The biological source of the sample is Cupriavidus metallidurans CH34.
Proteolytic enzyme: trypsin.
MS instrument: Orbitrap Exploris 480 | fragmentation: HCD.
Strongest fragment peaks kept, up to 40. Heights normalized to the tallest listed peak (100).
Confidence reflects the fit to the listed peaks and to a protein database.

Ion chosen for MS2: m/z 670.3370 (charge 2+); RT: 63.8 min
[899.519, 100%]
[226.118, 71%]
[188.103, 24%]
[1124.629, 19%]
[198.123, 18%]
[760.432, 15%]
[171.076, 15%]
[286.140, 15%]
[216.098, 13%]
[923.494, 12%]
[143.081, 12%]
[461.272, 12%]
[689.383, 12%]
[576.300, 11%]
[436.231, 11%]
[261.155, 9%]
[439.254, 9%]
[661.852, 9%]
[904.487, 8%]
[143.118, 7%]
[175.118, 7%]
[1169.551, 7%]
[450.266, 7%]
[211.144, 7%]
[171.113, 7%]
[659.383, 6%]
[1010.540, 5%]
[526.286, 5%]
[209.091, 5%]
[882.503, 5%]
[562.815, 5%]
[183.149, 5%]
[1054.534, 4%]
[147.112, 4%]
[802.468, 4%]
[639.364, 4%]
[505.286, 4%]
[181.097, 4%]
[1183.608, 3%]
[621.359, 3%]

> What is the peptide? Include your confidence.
{"VADMYTTLQAAR": 0.99}

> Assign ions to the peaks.
143.118 (a2+), 171.113 (b2+), 175.118 (y1+), 286.140 (b3+), 659.383 (y6+), 760.432 (y7+), 923.494 (y8+), 1054.534 (y9+), 1169.551 (y10+)

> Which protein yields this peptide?
Isovaleryl-CoA dehydrogenase, mitochondrial (ivd1, Q1LS87), residues 291 to 302.

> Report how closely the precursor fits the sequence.
Calculated m/z 670.3374 implies an error of -0.6 ppm.

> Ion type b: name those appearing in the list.
b2 and b3.

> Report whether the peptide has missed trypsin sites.
There are none.